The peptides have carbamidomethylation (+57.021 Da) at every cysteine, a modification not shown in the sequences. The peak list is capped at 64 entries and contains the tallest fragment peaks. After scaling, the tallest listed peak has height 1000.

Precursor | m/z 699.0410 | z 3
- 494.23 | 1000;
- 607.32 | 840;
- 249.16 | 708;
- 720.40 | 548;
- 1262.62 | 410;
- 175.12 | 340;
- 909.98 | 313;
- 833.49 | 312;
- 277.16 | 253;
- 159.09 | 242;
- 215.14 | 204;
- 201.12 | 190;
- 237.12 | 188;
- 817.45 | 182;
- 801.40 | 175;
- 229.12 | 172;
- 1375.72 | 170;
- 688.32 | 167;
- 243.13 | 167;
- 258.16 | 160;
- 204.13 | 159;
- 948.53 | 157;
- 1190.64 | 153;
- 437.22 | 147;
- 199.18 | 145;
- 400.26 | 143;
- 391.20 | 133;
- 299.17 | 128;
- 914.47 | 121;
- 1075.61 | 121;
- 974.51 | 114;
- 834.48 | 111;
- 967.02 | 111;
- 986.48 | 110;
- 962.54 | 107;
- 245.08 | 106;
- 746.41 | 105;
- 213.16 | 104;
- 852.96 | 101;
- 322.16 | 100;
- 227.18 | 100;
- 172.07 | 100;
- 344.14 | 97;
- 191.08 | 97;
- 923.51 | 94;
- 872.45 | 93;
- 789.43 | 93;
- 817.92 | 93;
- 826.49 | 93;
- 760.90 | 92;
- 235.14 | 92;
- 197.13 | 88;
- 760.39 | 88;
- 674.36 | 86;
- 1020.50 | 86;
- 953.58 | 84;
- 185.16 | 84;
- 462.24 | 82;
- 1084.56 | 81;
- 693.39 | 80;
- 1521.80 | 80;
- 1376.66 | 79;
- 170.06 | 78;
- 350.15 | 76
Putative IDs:
* YLNALSDKDLEILLGFDR: high, 99%
Calculated monoisotopic mass: 2094.0997 Da
Error: +0.7 ppm
Explained intensity: 64%
Protein match: Nitroreductase domain-containing protein (aq_922, O67067)
Location: 207-224
Species: Aquifex aeolicus
Neutral mass: 2094.101 Da
Marked peaks: 175.12 -> y1, 199.18 -> int. IL-CO, 201.12 -> int. LS, 215.14 -> int. LE-CO, 227.18 -> int. IL, 229.12 -> int. DL, 243.13 -> int. LE, 249.16 -> a2, 277.16 -> b2, 299.17 -> int. LNA, 391.20 -> b3, 437.22 -> y3, 462.24 -> b4, 494.23 -> y4, 607.32 -> y5, 720.40 -> y6, 760.90 -> y13^2, 817.45 -> y14^2, 833.49 -> y7, 852.96 -> y15^2, 909.98 -> y16^2, 962.54 -> y8, 1020.50 -> b9, 1075.61 -> y9, 1190.64 -> y10, 1262.62 -> b11, 1375.72 -> b12

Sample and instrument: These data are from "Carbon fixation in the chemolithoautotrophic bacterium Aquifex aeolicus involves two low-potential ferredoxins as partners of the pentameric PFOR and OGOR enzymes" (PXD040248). The sample was prepared from Aquifex aeolicus. The sample: strain: VF5; material: cells; medium: SME mineral medium with H2/CO2 and thiosulfate; time: late exponential phase; extract: soluble fraction. Digest: trypsin. MS instrument: Q Exactive | fragmentation: HCD.